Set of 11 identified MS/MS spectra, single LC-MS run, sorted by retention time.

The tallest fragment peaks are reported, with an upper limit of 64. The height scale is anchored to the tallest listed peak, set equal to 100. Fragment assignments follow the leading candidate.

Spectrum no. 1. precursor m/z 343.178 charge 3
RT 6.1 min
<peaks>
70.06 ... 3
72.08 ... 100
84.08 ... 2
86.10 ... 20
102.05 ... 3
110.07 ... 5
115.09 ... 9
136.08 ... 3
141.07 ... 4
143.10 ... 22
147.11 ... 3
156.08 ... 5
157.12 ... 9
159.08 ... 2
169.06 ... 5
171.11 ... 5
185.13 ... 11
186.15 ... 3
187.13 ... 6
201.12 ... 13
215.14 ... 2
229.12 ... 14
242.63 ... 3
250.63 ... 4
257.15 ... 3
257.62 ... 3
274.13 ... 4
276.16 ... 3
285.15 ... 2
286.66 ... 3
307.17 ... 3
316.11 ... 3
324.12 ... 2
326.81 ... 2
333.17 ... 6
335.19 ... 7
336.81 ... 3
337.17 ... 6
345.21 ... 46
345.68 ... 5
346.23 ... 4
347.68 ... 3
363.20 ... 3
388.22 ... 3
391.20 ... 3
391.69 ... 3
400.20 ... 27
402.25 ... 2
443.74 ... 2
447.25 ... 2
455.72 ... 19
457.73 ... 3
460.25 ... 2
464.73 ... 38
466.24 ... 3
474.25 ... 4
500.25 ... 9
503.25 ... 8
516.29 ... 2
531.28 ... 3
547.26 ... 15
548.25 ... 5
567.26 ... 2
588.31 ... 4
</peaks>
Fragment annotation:
72.08 immonium V
86.10 immonium L/I
102.05 immonium E
110.07 immonium H
185.13 int. AL
201.12 a2
229.12 b2
250.63 y4(2+)
276.16 y2
307.17 y5(2+)
316.11 int. EDA
333.17 b6(2+)
337.17 p-H2O(3+)
363.20 y3
391.20 y7-H2O(2+)
391.69 y7-NH3(2+)
400.20 y7(2+)
455.72 y8-H2O(2+)
464.73 y8(2+)
500.25 y4
Proposed peptide: VEDALHSTR, probability 90%
Observed mass: 1026.512 Da | Stretches of unproven order: D3-A4, T8-R9

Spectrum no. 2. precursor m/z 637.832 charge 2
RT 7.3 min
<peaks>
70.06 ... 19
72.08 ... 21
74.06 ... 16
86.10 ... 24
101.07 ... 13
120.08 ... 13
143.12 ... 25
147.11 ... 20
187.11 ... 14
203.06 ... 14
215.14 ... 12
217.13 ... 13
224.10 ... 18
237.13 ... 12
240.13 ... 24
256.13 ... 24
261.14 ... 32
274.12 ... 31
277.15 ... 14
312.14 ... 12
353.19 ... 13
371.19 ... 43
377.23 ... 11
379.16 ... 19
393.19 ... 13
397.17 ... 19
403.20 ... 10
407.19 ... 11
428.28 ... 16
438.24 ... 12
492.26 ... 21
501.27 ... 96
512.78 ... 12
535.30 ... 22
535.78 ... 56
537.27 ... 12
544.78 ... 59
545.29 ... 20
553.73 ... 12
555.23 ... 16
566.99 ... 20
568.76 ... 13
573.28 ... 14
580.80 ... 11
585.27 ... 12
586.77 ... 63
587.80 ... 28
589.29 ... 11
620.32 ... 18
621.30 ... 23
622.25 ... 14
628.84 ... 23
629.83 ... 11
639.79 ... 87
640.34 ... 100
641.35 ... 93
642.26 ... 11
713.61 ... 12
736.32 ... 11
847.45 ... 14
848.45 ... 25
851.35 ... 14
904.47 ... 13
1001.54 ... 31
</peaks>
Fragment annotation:
70.06 immonium P
72.08 immonium V
74.06 immonium T
86.10 immonium L/I
101.07 immonium Q
147.11 y1
187.11 b2
256.13 b3-H2O
353.19 b4-H2O
371.19 b4
492.26 y10-H2O(2+)
501.27 y10(2+)
535.78 y11-H2O(2+)
544.78 y11(2+)
628.84 p-H2O(2+)
847.45 y8
904.47 y9
1001.54 y10
Proposed peptide: VSSPGGTTEQAIK, probability 90%
Observed mass: 1273.649 Da | Stretches of unproven order: V1-S2, G6-I12

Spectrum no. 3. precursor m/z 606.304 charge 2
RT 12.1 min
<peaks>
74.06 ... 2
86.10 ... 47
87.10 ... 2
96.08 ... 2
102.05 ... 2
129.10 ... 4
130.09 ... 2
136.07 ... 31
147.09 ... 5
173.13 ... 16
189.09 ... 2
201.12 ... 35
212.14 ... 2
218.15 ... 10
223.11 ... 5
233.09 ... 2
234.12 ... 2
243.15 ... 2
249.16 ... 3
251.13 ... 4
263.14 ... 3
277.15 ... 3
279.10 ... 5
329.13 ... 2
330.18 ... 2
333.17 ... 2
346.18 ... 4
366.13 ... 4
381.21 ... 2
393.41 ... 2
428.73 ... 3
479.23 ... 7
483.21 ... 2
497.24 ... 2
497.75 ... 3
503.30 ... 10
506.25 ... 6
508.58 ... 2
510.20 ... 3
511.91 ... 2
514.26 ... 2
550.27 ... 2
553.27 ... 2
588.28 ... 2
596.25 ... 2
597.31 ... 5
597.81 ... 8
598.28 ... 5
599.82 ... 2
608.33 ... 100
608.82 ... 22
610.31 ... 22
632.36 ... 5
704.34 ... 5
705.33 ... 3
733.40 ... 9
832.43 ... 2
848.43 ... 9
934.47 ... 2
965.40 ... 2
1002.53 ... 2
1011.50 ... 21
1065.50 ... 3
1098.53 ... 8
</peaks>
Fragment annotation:
74.06 immonium T
86.10 immonium L/I
102.05 immonium E
129.10 y1-H2O
130.09 y1-NH3
136.07 immonium Y
173.13 a2
201.12 b2
218.15 y2
243.15 y5-H2O(2+)
346.18 b3-H2O
366.13 int. SYD
497.24 y9-H2O(2+)
506.25 y9(2+)
597.31 p-H2O(2+)
597.81 p-NH3(2+)
632.36 y6
733.40 y7
848.43 y8
1011.50 y9
1065.50 b10
1098.53 y10
Proposed peptide: LSYDTEATIAK, probability 90%
Observed mass: 1210.593 Da | Stretches of unproven order: E6-I9

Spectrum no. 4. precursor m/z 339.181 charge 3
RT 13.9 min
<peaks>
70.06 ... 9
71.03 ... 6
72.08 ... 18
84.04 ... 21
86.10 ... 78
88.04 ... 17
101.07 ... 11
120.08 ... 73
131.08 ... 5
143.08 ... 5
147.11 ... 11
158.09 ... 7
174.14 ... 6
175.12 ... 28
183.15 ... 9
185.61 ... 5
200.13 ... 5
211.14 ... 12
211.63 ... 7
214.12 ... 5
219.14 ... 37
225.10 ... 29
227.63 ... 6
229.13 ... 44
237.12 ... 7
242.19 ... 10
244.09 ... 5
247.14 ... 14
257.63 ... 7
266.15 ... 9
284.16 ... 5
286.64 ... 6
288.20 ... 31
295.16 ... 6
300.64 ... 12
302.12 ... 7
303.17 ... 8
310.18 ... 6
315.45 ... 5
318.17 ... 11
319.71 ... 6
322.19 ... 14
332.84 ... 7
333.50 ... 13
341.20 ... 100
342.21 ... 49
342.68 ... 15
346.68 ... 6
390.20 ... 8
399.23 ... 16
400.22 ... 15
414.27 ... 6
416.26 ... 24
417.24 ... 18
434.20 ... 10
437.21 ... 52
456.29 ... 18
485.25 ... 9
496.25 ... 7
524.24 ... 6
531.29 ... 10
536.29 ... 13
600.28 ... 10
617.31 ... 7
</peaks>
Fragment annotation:
84.04 immonium Q-NH3
86.10 immonium L/I
88.04 immonium D
101.07 immonium Q
120.08 immonium F
158.09 y1-NH3
175.12 y1
225.10 b2
257.63 y4-NH3(2+)
266.15 y4(2+)
288.20 y2
300.64 b5(2+)
310.18 a3
333.50 p-NH3(3+)
399.23 y3-NH3
416.26 y3
485.25 b4
531.29 y4
600.28 b5
Proposed peptide: SHIFDQLR, probability 99%
Observed mass: 1014.521 Da | Stretches of unproven order: S1-H2, I3-F4

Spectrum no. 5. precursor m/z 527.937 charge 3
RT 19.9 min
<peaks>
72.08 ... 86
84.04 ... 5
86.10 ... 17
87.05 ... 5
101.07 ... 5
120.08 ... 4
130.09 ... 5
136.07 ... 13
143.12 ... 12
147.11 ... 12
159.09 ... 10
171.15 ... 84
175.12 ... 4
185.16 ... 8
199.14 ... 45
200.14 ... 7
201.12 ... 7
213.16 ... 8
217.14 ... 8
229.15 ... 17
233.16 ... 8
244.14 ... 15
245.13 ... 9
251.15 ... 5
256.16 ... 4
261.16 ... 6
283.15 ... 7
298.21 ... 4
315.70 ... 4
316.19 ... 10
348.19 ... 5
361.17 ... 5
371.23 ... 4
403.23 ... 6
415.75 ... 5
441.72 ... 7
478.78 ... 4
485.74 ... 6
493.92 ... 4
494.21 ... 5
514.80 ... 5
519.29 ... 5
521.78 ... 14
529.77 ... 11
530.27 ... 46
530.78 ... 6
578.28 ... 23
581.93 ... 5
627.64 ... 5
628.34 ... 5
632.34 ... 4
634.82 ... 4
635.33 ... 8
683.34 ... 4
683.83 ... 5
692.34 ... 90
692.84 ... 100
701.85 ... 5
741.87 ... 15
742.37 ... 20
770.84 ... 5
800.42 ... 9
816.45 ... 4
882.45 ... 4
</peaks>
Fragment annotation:
72.08 immonium V
86.10 immonium L/I
87.05 immonium N
101.07 immonium Q
130.09 y1-NH3
147.11 y1
159.09 immonium W
171.15 a2
199.14 b2
201.12 y2-NH3
441.72 y8(2+)
578.28 y10(2+)
634.82 y11(2+)
683.34 y12-H2O(2+)
683.83 y12-NH3(2+)
692.34 y12(2+)
692.84 y12(2+) isotope
741.87 y13(2+)
742.37 y13(2+) isotope
882.45 y8
Proposed peptide: VVDIWSHANDQVAK, probability 90%
Observed mass: 1580.789 Da | Stretches of unproven order: W5-S6, H7-A13

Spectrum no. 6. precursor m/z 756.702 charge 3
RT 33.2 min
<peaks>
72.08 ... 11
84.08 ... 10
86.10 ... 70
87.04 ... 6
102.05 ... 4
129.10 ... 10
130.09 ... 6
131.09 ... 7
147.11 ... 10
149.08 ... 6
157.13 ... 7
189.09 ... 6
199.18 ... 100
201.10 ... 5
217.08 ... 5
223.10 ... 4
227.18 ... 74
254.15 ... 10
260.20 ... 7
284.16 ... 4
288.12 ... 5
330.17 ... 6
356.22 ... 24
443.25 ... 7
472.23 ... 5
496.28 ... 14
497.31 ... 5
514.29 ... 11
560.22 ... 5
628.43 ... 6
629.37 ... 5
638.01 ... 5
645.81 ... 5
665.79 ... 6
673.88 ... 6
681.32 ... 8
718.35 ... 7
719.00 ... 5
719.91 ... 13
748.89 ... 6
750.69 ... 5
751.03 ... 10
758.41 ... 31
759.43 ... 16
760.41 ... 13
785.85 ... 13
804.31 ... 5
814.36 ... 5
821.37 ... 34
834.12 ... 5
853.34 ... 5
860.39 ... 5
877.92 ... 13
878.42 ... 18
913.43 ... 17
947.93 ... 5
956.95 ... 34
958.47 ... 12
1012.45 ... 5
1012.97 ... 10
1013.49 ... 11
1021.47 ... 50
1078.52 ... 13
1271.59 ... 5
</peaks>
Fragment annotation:
72.08 immonium V
84.08 immonium K-NH3
86.10 immonium L/I
129.10 y1-H2O
130.09 y1-NH3
147.11 y1
199.18 a2
227.18 b2
260.20 y2
288.12 int. ESA
330.17 int. LES
356.22 b3
443.25 b4
496.28 b5-H2O
514.29 b5
681.32 y19(3+)
750.69 p-H2O(3+)
751.03 p-NH3(3+)
785.85 y14(2+)
821.37 y15(2+)
877.92 y16(2+)
878.42 y16(2+) isotope
913.43 y17(2+)
947.93 y18-H2O(2+)
956.95 y18(2+)
1012.45 y19-H2O(2+)
1012.97 y19-NH3(2+)
1021.47 y19(2+)
Proposed peptide: LLESAIANAEHNESADVDELK, probability 90%
Observed mass: 2267.084 Da | Stretches of unproven order: N8-E19

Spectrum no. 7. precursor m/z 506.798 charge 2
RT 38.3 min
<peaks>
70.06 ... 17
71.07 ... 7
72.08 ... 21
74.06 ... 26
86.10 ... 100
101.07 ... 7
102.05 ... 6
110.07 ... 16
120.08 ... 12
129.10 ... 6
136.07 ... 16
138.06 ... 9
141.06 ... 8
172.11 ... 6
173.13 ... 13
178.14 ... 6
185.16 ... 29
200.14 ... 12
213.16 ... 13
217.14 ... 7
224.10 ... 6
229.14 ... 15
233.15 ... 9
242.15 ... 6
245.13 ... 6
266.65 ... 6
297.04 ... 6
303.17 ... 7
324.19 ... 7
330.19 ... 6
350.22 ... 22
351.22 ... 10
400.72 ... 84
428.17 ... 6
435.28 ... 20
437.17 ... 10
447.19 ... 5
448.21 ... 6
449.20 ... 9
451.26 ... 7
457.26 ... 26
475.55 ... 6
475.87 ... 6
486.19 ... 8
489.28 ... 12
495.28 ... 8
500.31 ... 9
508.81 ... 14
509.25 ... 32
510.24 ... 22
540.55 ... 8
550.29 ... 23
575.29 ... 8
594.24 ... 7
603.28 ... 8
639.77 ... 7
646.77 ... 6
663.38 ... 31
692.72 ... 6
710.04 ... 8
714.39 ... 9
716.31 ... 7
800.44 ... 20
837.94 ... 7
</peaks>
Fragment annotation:
72.08 immonium V
86.10 immonium L/I
110.07 immonium H
120.08 immonium F
185.16 a2
213.16 b2
266.65 y4-H2O(2+)
350.22 b3
400.72 y6(2+)
435.28 y3
457.26 y7(2+)
550.29 y4
663.38 y5
800.44 y6
Proposed peptide: VLHLDFLR, probability 99%
Observed mass: 1011.581 Da | Stretches of unproven order: F6-R8

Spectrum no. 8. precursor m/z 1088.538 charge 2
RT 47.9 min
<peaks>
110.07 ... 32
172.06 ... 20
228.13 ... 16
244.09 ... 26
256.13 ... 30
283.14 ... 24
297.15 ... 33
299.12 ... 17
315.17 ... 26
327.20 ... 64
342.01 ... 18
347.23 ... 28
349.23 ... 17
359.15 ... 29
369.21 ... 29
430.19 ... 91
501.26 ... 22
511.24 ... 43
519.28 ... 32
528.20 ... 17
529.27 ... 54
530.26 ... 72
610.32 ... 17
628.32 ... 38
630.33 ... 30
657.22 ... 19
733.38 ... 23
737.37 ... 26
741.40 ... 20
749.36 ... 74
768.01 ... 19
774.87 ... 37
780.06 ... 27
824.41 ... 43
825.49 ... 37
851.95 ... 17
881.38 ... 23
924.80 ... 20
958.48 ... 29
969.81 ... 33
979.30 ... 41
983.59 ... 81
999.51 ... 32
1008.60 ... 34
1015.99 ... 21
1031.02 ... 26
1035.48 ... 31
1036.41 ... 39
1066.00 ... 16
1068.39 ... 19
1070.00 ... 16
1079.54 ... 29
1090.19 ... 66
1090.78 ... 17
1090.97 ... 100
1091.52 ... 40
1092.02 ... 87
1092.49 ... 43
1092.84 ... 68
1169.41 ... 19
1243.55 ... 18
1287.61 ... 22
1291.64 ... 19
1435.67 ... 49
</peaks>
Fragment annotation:
110.07 immonium H
228.13 int. VGA
315.17 int. SVGA
327.20 int. VGAV
347.23 y3
359.15 b4
430.19 b5
501.26 y5-H2O
511.24 b6-H2O
519.28 y5
529.27 b6
610.32 b7-H2O
628.32 b7
741.40 b8
749.36 y7
774.87 y14(2+)
824.41 y15(2+)
999.51 y9
1031.02 y20(2+)
1079.54 p-H2O(2+)
1435.67 y13
Proposed peptide: DSVGAVVLGSYEHITEGDTVK, probability 99%
Observed mass: 2175.061 Da | Stretches of unproven order: S2-G4, G9-E12, H13-I14, T15-E16, G17-D18, T19-K21

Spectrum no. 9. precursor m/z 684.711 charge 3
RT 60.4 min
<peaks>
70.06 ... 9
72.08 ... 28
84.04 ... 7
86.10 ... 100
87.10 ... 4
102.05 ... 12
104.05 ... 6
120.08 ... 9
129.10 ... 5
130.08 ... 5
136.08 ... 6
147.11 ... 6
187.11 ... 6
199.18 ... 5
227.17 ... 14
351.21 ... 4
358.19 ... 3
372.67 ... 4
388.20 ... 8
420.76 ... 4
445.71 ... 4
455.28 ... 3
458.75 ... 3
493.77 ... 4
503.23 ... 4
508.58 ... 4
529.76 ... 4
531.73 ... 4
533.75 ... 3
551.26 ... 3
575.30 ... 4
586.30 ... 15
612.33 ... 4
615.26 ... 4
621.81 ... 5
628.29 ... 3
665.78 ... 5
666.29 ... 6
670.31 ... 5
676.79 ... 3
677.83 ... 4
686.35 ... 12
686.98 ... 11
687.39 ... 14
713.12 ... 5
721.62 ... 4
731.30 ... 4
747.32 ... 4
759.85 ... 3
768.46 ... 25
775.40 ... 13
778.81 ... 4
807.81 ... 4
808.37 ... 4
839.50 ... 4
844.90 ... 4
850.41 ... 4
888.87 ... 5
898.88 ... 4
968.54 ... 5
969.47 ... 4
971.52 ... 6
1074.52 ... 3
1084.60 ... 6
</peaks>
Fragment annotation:
70.06 immonium P
72.08 immonium V
84.04 immonium E-H2O
86.10 immonium L/I
87.10 immonium L/I isotope
102.05 immonium E
120.08 immonium F
129.10 y1-H2O
130.08 y1-NH3
147.11 y1
199.18 a2
227.17 b2
768.46 y7
839.50 y8
968.54 y9
971.52 b9
1084.60 b10
Proposed peptide: LIIESPNFGIEAPVNPITK, probability 90%
Observed mass: 2051.111 Da | Stretches of unproven order: I3-G9, P13-T18

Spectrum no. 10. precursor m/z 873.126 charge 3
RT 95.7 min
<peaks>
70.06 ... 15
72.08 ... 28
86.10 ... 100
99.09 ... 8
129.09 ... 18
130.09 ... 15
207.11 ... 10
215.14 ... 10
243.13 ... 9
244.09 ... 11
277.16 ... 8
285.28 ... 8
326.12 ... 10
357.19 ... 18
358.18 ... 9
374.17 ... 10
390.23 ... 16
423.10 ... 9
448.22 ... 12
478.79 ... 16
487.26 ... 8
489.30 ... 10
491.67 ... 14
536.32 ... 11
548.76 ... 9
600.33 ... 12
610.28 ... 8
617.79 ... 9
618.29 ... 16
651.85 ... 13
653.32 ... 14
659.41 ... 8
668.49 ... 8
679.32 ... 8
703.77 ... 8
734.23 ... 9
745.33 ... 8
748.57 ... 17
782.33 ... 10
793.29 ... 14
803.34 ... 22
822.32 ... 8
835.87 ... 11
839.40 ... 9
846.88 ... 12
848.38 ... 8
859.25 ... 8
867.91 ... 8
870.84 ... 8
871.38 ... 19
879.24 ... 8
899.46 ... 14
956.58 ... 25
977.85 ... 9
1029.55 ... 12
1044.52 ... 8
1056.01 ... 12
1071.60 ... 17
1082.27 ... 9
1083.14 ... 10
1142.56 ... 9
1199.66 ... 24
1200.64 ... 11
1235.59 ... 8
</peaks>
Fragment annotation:
70.06 immonium P
72.08 immonium V
86.10 immonium L/I
130.09 y1-NH3
207.11 a2
390.23 y4
478.79 y10(2+)
489.30 y5
600.33 y12(2+)
659.41 y7
956.58 y10
1071.60 y11
1199.66 y12
Proposed peptide: SFSLNSNEILEALQDPLSGIVGSVK, probability 90%
Observed mass: 2616.356 Da | Stretches of unproven order: S1-L13, P16-S18, G19-I20, G22-K25

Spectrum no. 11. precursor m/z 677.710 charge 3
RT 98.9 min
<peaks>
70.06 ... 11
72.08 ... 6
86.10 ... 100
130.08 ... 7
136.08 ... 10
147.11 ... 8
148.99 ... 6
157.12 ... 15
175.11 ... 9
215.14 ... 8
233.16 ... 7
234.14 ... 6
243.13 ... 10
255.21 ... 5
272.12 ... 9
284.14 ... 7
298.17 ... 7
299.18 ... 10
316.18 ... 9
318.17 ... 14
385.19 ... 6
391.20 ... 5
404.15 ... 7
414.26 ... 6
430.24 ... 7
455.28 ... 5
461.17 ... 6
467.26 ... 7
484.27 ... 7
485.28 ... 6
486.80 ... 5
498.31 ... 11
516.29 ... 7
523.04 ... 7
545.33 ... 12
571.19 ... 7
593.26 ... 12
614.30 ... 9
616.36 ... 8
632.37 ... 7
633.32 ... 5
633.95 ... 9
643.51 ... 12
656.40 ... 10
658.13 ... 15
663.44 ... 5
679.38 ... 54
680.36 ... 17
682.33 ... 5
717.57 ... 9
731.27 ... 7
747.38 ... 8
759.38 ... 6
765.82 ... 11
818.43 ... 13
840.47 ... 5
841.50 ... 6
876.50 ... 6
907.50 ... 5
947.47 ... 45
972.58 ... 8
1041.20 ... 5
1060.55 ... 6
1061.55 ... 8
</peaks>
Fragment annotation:
72.08 immonium V
86.10 immonium L/I
130.08 y1-NH3
147.11 y1
175.11 a2
298.17 b3-H2O
316.18 b3
516.29 b5
545.33 y5
632.37 y6
747.38 y7
818.43 y8
840.47 b9-H2O
947.47 y9
1060.55 y10
1061.55 y10 isotope
Proposed peptide: TTLISTIAGLIEADSGEVLK, probability 90%
Observed mass: 2030.108 Da | Stretches of unproven order: T1-L3, I4-S5, T6-L10, G16-L19

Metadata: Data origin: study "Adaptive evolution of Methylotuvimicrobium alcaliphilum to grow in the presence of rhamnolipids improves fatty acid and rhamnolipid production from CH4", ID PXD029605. Sampled organism(s): Methylotuvimicrobium alcaliphilum 20Z. The study asks how a Methylotuvimicrobium alcaliphilum strain adapted by laboratory evolution to tolerate rhamnolipids differs from its parent when grown on methane without rhamnolipids. The wild-type and adapted (DASS) strains were grown in triplicate in Pi medium under methane–air, and cells were harvested at 24 and 48 h for whole-proteome analysis. Proteomic results were combined with metabolite and fatty acid measurements. Recorded for this sample: material: cells; medium: Pi medium with methane. Digestion of the proteins employed trypsin. MS instrument: 6550 iFunnel Q-TOF LC/MS.